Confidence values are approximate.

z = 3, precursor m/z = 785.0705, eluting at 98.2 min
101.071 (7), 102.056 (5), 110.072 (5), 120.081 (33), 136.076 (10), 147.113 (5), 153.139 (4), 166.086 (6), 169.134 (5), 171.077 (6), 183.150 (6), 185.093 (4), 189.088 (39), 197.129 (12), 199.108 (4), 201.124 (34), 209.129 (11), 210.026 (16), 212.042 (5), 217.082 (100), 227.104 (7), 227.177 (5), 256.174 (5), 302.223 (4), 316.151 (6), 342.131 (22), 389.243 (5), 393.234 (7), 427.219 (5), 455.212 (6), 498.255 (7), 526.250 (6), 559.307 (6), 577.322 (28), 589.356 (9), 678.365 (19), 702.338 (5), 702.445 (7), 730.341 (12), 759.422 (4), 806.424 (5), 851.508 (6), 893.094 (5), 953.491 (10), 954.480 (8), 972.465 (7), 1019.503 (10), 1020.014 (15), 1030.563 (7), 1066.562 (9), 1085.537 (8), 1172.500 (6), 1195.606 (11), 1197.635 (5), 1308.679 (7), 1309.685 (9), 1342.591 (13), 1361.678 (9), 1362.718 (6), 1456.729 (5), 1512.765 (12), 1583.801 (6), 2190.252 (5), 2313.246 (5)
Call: SEVPEDLAGFIELFQTPSHTK[+8.0142] (confidence 0.99)
Elemental formula: C100[13C]6H161N23[15N]2O35 | Calculated mass: 2352.1729 Da | Mass error: +7.1 ppm | Backbone bonds with an ion: 13 of 20 | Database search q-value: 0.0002 | Protein match: Proliferation marker protein Ki-67 (MKI67, P46013) | Species: Homo sapiens | Stretches of unproven order: S1-E2, P4-L7, G9-F10, P17-S18, T20-K21
Marked peaks:
101.071 7 immonium Q
102.056 5 immonium E
110.072 5 immonium H
120.081 33 immonium F
136.076 10 ?
147.113 5 ?
153.139 4 ?
166.086 6 ?
169.134 5 internal VP-CO
171.077 6 ?
183.150 6 ?
185.093 4 internal PS
189.088 39 a2
197.129 12 internal VP
199.108 4 internal TP
201.124 34 ?
209.129 11 ?
210.026 16 ?
212.042 5 ?
217.082 100 b2
227.104 7 internal PE
227.177 5 ?
256.174 5 y2
302.223 4 ?
316.151 6 b3
342.131 22 internal PED
389.243 5 ?
393.234 7 y3
427.219 5 ?
455.212 6 internal EVPE
498.255 7 ?
526.250 6 internal PEDLA
559.307 6 y5-H2O
577.322 28 y5
589.356 9 ?
678.365 19 y6
702.338 5 ?
702.445 7 ?
730.341 12 ?
759.422 4 ?
806.424 5 y7
851.508 6 ?
893.094 5 ?
953.491 10 y8
954.480 8 ?
972.465 7 ?
1019.503 10 y18²⁺
1020.014 15 ?
1030.563 7 ?
1066.562 9 y9
1085.537 8 ?
1172.500 6 ?
1195.606 11 y10
1197.635 5 ?
1308.679 7 y11
1309.685 9 y11 iso1
1342.591 13 ?
1361.678 9 ?
1362.718 6 ?
1456.729 5 ?
1512.765 12 y13
1583.801 6 y14
2190.252 5 ?
2313.246 5 ?

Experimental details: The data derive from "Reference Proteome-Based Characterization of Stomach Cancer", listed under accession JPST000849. Taxon: Homo sapiens. Digestion was done with trypsin. Setup: Q Exactive, HCD.